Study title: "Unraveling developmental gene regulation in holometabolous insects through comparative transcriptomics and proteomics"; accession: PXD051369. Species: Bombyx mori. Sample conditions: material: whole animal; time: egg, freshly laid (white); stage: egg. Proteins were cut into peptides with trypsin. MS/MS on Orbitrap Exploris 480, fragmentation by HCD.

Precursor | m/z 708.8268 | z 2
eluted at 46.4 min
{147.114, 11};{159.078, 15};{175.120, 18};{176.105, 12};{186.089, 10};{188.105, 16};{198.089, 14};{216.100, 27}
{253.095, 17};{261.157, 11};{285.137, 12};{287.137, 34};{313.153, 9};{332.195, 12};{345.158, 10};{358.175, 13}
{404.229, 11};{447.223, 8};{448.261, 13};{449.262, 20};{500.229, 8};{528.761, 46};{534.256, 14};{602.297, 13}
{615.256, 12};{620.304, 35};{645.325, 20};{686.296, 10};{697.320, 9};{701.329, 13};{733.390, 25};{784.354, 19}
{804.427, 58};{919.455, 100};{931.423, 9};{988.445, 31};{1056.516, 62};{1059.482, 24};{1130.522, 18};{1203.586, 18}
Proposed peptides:
1. TGQAAGFSYSDANK, probability 99%
Source protein: Mitochondrial cytochrome c (cytc, B5AFH2)
Precursor neutral mass: 1415.639 Da
Stretches of unproven order: T1-G2
Peak assignments: 147.114 y1, 159.078 b2, 261.157 y2, 287.137 b3, 332.195 y3, 358.175 b4, 447.223 y4, 534.256 y5, 697.320 y6, 784.354 y7, 931.423 y8, 988.445 y9, 1059.482 y10, 1130.522 y11